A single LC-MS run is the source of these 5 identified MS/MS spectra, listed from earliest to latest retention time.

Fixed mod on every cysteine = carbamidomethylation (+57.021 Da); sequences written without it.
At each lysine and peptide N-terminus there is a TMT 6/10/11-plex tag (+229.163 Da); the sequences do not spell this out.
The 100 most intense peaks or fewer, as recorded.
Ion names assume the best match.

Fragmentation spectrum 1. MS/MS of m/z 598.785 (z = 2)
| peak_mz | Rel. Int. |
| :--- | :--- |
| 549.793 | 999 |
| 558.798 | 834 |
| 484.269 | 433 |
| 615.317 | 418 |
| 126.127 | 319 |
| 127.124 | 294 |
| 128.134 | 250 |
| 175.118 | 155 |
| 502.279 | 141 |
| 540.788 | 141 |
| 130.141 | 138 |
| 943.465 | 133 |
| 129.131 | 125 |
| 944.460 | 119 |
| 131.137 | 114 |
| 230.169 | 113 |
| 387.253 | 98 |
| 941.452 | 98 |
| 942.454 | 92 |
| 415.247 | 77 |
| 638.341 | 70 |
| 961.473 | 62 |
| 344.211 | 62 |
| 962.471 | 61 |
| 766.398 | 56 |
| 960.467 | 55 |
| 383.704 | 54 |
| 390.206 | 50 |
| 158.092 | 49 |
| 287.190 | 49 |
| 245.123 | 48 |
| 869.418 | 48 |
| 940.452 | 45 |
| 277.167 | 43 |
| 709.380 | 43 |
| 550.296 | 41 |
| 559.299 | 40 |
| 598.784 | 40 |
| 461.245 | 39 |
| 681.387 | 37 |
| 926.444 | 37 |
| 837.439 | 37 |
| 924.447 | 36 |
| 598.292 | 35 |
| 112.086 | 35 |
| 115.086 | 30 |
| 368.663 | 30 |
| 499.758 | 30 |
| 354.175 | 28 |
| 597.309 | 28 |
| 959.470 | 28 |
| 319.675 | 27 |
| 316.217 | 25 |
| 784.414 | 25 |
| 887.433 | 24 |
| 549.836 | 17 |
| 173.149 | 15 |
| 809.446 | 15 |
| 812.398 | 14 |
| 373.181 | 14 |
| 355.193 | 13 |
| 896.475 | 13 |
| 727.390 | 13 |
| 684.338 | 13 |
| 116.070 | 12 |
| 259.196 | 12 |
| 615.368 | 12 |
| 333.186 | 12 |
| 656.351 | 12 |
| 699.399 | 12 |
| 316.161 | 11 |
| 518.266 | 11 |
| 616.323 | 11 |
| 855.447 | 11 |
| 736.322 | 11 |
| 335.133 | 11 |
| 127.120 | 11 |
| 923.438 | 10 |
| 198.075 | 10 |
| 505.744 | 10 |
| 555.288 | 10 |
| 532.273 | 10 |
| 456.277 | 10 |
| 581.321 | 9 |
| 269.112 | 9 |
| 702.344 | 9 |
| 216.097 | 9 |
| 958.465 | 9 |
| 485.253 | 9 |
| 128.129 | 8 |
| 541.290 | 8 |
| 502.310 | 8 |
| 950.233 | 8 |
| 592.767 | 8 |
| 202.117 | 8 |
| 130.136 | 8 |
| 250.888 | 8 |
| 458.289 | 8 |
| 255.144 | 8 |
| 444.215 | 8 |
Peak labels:
| m/z | ion |
|---|---|
| 175.12 | y1 |
| 333.19 | y3 |
| 390.21 | y4 |
| 461.25 | y5 |
| 518.27 | y6 |
| 615.32 | y7 |
| 287.19 | b1 |
| 344.21 | b2 |
| 415.25 | b3 |
| 736.32 | b6 |
| 158.09 | y1-NH3 |
| 245.12 | y2-NH3 |
| 316.16 | y3-NH3 |
| 373.18 | y4-NH3 |
| 444.22 | y5-NH3 |
| 684.34 | y8-H3PO4 |
| 812.40 | y10-H3PO4 |
| 484.27 | b4-H3PO4 |
| 581.32 | b5-H3PO4 |
| 638.34 | b6-H3PO4 |
| 709.38 | b7-H3PO4 |
| 766.40 | b8-H3PO4 |
| 837.44 | b9-H3PO4 |
| 259.20 | a1 |
| 316.22 | a2 |
| 387.25 | a3 |
| 549.79 | p-H3PO4++ |
| 598.78 | p++ |
| 216.10 | internal-GAS |
| 354.18 | internal-PGAGA |
| 112.09 | immonium R-NH3 |
| 230.17 | tag ion |
| 126.13 | reporter |
| 127.12 | reporter |
| 127.12 | reporter |
| 128.13 | reporter |
| 128.13 | reporter |
| 129.13 | reporter |
| 130.14 | reporter |
| 130.14 | reporter |
| 131.14 | reporter |
| 550.30 | p-H3PO4++ iso1 |
| 616.32 | y7 iso1 |
Peptide candidates:
1. GGAS[Phospho]PGAGASR 99%

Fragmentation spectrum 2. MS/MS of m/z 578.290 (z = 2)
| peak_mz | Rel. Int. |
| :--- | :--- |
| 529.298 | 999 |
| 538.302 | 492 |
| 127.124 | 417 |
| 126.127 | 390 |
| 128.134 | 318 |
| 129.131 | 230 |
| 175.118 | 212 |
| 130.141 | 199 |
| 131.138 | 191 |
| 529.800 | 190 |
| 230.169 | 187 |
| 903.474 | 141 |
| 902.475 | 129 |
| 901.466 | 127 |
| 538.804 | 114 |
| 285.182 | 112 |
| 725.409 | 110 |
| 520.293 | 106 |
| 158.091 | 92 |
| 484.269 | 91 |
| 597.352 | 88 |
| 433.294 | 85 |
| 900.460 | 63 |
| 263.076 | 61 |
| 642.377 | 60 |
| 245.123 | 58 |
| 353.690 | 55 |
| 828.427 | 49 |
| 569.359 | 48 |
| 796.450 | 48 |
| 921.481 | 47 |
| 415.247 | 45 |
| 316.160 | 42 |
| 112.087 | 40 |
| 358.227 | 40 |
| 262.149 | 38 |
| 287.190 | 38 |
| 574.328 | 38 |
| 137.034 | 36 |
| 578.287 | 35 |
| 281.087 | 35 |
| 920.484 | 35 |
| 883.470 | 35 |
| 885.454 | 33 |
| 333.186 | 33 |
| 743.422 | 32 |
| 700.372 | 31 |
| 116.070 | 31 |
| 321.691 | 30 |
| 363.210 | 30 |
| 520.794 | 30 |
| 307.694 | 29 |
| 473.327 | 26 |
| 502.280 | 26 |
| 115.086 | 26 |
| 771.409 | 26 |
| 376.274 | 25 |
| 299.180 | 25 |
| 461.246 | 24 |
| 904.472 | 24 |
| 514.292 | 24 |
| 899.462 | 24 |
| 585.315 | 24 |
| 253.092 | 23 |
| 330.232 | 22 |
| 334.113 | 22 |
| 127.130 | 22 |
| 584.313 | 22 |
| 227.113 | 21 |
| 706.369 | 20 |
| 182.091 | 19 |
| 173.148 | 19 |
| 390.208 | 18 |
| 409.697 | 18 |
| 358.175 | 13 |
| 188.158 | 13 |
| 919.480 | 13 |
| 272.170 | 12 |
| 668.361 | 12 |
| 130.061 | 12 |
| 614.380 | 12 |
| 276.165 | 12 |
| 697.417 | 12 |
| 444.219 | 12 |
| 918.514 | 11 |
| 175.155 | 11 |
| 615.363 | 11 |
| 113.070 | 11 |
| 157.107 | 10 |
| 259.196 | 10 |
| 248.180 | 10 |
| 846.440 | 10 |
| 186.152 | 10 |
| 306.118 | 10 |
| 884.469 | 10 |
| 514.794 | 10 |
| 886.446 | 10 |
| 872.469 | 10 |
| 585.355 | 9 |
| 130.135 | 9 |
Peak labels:
| m/z | ion |
|---|---|
| 175.12 | y1 |
| 262.15 | y2 |
| 333.19 | y3 |
| 461.25 | y4 |
| 574.33 | y5 |
| 287.19 | b1 |
| 358.23 | b2 |
| 415.25 | b3 |
| 157.11 | y1-H2O |
| 158.09 | y1-NH3 |
| 245.12 | y2-NH3 |
| 316.16 | y3-NH3 |
| 444.22 | y4-NH3 |
| 700.37 | y7-H3PO4 |
| 771.41 | y8-H3PO4 |
| 484.27 | b4-H3PO4 |
| 597.35 | b5-H3PO4 |
| 725.41 | b6-H3PO4 |
| 796.45 | b7-H3PO4 |
| 883.47 | b8-H3PO4 |
| 259.20 | a1 |
| 330.23 | a2 |
| 529.30 | p-H3PO4++ |
| 578.29 | p++ |
| 253.09 | internal-S[Phospho]L-CO |
| 263.08 | internal-S[Phospho]L-H2O |
| 281.09 | internal-S[Phospho]L |
| 112.09 | immonium R-NH3 |
| 230.17 | tag ion |
| 126.13 | reporter |
| 127.12 | reporter |
| 127.13 | reporter |
| 128.13 | reporter |
| 129.13 | reporter |
| 130.14 | reporter |
| 130.14 | reporter |
| 131.14 | reporter |
| 529.80 | p-H3PO4++ iso1 |
| 884.47 | b8-H3PO4 iso1 |
Peptide candidates:
1. GAGS[Phospho]LQASR 99%

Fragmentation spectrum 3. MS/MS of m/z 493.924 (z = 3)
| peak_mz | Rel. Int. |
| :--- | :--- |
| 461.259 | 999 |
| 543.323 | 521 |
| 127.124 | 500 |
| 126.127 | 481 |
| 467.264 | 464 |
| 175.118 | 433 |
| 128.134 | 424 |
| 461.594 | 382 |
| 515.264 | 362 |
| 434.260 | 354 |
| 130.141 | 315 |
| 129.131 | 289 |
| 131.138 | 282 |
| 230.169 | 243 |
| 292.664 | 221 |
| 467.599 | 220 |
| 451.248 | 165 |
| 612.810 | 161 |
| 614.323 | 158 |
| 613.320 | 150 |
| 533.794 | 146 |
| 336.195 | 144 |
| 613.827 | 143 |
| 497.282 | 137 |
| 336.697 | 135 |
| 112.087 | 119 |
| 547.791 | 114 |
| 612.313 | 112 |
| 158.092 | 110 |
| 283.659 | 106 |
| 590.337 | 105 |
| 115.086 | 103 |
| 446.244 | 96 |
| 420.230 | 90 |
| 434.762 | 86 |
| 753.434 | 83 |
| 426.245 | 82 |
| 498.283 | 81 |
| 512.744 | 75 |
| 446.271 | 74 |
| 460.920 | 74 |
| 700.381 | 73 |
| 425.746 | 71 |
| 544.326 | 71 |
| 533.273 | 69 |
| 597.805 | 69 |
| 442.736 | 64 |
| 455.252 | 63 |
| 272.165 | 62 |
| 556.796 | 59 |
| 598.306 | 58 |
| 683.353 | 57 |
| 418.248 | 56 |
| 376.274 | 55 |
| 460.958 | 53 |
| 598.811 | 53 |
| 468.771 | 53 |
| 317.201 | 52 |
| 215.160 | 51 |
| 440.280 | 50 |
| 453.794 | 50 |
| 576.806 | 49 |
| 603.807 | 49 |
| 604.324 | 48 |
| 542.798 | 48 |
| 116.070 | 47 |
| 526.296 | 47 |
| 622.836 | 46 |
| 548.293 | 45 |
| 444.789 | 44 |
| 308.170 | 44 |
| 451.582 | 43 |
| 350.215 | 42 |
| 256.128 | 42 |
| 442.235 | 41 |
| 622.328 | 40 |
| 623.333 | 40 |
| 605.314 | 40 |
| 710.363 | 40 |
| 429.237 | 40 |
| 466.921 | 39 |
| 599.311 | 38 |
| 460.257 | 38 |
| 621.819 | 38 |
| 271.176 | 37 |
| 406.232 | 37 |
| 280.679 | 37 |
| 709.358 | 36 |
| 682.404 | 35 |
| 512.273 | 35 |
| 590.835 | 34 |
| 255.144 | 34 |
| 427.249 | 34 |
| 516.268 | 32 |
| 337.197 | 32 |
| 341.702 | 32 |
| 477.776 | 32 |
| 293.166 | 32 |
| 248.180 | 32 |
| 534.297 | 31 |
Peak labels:
| m/z | ion |
|---|---|
| 175.12 | y1 |
| 446.27 | y4 |
| 543.32 | y5 |
| 272.17 | y5++ |
| 350.22 | y6++ |
| 434.26 | y8++ |
| 317.20 | b1 |
| 446.24 | b2 |
| 158.09 | y1-NH3 |
| 271.18 | y2-NH3 |
| 526.30 | y5-NH3 |
| 341.70 | y6-NH3++ |
| 753.43 | y7-NH3 |
| 425.75 | y8-NH3++ |
| 468.77 | y9-H3PO4++ |
| 515.26 | b3-H3PO4 |
| 612.31 | b4-H3PO4 |
| 683.35 | b5-H3PO4 |
| 420.23 | b6-H3PO4++ |
| 512.27 | b8-H3PO4++ |
| 547.79 | b9-H3PO4++ |
| 418.25 | a2 |
| 461.26 | p-H3PO4+++ |
| 256.13 | internal-PSA |
| 112.09 | immonium R-NH3 |
| 230.17 | tag ion |
| 126.13 | reporter |
| 127.12 | reporter |
| 128.13 | reporter |
| 129.13 | reporter |
| 130.14 | reporter |
| 131.14 | reporter |
| 434.76 | y8++ iso1 |
| 461.59 | p-H3PO4+++ iso1 |
| 516.27 | b3-H3PO4 iso1 |
| 544.33 | y5 iso1 |
| 548.29 | b9-H3PO4++ iso1 |
Peptide candidates:
1. SES[Phospho]PARPSALR 99%

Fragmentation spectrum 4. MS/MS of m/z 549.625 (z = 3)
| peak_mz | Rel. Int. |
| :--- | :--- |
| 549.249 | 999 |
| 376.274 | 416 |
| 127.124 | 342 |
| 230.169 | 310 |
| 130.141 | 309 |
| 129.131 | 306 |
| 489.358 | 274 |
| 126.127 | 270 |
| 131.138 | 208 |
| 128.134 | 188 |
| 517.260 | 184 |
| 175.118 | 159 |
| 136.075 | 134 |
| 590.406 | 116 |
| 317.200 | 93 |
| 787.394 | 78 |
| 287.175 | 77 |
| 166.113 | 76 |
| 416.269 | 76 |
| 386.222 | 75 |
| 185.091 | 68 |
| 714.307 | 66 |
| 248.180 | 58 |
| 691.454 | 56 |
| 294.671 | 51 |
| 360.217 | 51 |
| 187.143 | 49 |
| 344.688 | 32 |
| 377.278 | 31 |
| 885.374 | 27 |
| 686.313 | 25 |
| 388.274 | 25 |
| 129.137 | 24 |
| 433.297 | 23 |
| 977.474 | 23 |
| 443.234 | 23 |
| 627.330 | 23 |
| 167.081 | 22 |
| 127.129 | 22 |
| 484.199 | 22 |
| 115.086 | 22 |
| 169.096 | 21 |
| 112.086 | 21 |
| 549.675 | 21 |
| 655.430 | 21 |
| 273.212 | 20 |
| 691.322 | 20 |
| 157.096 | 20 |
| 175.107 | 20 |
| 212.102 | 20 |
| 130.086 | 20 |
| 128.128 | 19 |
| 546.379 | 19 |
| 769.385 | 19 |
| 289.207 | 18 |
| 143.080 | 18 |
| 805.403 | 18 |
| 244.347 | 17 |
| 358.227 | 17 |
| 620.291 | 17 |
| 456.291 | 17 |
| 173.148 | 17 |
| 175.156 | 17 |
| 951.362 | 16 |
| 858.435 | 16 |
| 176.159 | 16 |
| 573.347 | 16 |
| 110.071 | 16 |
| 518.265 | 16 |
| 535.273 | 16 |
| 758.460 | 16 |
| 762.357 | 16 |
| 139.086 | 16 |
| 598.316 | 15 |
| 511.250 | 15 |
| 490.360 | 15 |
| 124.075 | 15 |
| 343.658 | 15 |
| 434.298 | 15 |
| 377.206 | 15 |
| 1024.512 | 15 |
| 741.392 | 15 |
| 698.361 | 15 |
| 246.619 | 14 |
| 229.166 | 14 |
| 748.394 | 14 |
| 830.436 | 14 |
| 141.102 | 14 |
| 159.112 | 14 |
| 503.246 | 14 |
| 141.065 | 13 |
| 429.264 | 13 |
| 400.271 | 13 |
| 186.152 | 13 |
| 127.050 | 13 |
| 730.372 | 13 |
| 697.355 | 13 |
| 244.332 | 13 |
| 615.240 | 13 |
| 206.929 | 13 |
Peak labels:
| m/z | ion |
|---|---|
| 376.27 | y1 |
| 489.36 | y2 |
| 590.41 | y3 |
| 691.45 | y4 |
| 317.20 | b1 |
| 484.20 | b2 |
| 615.24 | b3 |
| 714.31 | b4 |
| 885.37 | b7 |
| 386.22 | b2-H3PO4 |
| 517.26 | b3-H3PO4 |
| 730.37 | b6-H3PO4 |
| 787.39 | b7-H3PO4 |
| 858.44 | b8-H3PO4 |
| 289.21 | a1 |
| 686.31 | a4 |
| 157.10 | internal-VG |
| 230.17 | tag ion |
| 126.13 | reporter |
| 127.12 | reporter |
| 127.13 | reporter |
| 128.13 | reporter |
| 128.13 | reporter |
| 129.13 | reporter |
| 129.14 | reporter |
| 130.14 | reporter |
| 131.14 | reporter |
| 377.28 | y1 iso1 |
| 490.36 | y2 iso1 |
| 518.27 | b3-H3PO4 iso1 |
Peptide candidates:
1. SS[Phospho]MVGGGATTLK 98%

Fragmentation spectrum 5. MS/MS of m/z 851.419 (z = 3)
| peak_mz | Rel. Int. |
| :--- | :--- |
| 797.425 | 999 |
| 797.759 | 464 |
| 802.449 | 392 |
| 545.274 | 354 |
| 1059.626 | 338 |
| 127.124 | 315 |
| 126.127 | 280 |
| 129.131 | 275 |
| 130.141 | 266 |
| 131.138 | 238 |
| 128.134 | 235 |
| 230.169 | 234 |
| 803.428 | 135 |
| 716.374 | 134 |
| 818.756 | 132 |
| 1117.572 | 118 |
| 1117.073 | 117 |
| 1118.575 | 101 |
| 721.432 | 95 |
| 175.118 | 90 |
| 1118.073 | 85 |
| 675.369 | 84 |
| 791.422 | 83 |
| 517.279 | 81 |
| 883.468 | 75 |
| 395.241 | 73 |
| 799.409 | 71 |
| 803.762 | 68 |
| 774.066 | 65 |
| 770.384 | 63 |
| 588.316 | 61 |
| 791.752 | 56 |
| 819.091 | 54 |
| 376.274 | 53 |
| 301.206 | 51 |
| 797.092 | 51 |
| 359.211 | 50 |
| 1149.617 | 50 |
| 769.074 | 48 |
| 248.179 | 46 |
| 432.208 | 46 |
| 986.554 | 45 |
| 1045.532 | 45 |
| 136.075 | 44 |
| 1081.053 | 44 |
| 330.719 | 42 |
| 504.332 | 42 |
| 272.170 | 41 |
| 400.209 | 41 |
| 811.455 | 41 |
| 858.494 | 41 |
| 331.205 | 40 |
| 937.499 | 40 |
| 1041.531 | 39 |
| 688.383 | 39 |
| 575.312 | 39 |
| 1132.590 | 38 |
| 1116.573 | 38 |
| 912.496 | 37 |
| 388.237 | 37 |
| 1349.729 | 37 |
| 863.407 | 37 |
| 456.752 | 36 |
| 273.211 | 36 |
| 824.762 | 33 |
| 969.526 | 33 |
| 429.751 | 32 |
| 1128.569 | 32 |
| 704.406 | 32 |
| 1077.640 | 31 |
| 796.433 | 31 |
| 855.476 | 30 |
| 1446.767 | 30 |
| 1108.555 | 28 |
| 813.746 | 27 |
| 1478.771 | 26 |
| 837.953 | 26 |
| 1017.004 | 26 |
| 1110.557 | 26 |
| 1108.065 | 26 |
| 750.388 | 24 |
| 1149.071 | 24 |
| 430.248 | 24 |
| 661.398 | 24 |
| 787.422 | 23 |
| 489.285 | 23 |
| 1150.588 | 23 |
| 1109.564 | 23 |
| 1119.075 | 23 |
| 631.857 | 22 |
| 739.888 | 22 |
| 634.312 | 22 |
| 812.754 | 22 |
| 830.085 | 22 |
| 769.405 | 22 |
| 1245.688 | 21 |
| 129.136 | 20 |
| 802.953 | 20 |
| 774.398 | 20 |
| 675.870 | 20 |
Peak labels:
| m/z | ion |
|---|---|
| 376.27 | y1 |
| 504.33 | y2 |
| 330.72 | y3++ |
| 395.24 | y4++ |
| 301.21 | b1 |
| 388.24 | b2 |
| 517.28 | b3 |
| 588.32 | b4 |
| 716.37 | b5 |
| 863.41 | b6 |
| 858.49 | y5-H3PO4 |
| 429.75 | y5-H3PO4++ |
| 986.55 | y6-H3PO4 |
| 1149.62 | y7-H3PO4 |
| 575.31 | y7-H3PO4++ |
| 631.86 | y8-H3PO4++ |
| 1349.73 | y9-H3PO4 |
| 675.37 | y9-H3PO4++ |
| 1478.77 | y10-H3PO4 |
| 739.89 | y10-H3PO4++ |
| 796.43 | y11-H3PO4++ |
| 799.41 | b6-CH4SO |
| 912.50 | b7-CH4SO |
| 1041.53 | b8-CH4SO |
| 1128.57 | b9-CH4SO |
| 273.21 | a1 |
| 489.29 | a3 |
| 688.38 | a5 |
| 818.76 | p-H3PO4+++ |
| 830.09 | p-CH4SO+++ |
| 136.08 | immonium Y |
| 230.17 | tag ion |
| 126.13 | reporter |
| 127.12 | reporter |
| 128.13 | reporter |
| 129.13 | reporter |
| 129.14 | reporter |
| 130.14 | reporter |
| 131.14 | reporter |
| 675.87 | y9-H3PO4++ iso1 |
| 819.09 | p-H3PO4+++ iso1 |
Peptide candidates:
1. ASEAQM[Oxidation]LESLYQS[Phospho]ERQK 99%

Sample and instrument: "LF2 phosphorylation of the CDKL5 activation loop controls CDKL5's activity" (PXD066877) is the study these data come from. Taxonomy: Chlamydomonas reinhardtii. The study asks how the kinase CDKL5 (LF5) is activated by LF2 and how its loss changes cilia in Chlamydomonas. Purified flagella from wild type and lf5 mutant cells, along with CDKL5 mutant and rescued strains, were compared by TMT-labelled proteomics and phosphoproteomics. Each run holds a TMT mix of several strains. Sample conditions: method: TMT 6-plex, Q Exactive Plus. Proteins were subjected to digestion with trypsin. Fragmentation by HCD.